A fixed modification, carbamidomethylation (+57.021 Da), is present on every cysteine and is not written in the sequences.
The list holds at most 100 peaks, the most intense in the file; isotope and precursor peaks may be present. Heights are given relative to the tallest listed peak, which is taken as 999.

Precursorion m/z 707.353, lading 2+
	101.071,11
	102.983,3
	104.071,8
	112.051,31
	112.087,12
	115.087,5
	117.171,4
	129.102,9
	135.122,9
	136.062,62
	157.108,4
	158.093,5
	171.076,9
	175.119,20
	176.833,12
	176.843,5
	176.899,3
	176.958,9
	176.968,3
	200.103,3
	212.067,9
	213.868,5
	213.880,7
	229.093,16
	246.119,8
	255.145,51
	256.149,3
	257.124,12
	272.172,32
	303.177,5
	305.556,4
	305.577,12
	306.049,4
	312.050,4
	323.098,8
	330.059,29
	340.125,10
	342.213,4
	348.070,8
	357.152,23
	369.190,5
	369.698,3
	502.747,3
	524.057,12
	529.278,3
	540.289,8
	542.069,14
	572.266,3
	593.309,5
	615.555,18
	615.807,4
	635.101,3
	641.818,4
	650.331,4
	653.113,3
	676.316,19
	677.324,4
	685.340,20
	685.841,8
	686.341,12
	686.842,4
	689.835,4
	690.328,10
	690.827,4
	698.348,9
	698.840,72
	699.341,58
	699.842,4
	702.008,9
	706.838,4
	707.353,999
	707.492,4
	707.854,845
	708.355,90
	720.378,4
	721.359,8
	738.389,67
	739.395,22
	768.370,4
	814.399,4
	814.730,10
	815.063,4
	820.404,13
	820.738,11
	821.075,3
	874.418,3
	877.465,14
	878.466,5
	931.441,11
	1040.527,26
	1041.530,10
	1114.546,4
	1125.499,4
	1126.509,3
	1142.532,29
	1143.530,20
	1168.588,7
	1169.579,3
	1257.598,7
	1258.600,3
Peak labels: 175.119 [y1] | 272.172 [y2] | 540.289 [y5] | 738.389 [y7] | 369.698 [y7²⁺] | 529.278 [y9²⁺] | 593.309 [y10²⁺] | 650.331 [y11²⁺] | 229.093 [b2] | 357.152 [b3] | 676.316 [b5] | 874.418 [b7] | 931.441 [b8] | 1142.532 [b10] | 157.108 [y1-H2O] | 158.093 [y1-NH3] | 255.145 [y2-NH3] | 369.190 [y3-NH3] | 720.378 [y7-H2O] | 721.359 [y7-NH3] | 877.465 [y8-NH3] | 1040.527 [y9-NH3] | 1168.588 [y10-NH3] | 641.818 [y11-NH3²⁺] | 212.067 [b2-NH3] | 340.125 [b3-NH3] | 1125.499 [b10-NH3] | 698.348 [precursor-H2O²⁺] | 698.840 [precursor-NH3²⁺] | 707.353 [precursor²⁺] | 101.071 [immonium Q] | 112.087 [immonium R-NH3] | 256.149 [y2-NH3 isotope] | 677.324 [b5 isotope] | 699.341 [precursor-NH3²⁺ isotope] | 699.842 [precursor-NH3²⁺ 2nd isotope] | 707.854 [precursor²⁺ isotope] | 708.355 [precursor²⁺ 2nd isotope] | 739.395 [y7 isotope] | 878.466 [y8-NH3 isotope] | 1041.530 [y9-NH3 isotope] | 1126.509 [b10-NH3 isotope] | 1143.530 [b10 isotope]
Possible peptides:
1. NNQYRPTGPNPR [0.99]
Mods: none
Molecular formula: C59H92N22O19
Intensity explained: 84%
Taxon: Mus musculus

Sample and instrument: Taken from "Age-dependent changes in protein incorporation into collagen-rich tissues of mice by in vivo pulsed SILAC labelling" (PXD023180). Sample origin: Mus musculus. The sample: treatment: pulsed SILAC heavy lysine diet. The peptides result from digestion with trypsin. How were the ions fragmented? By HCD.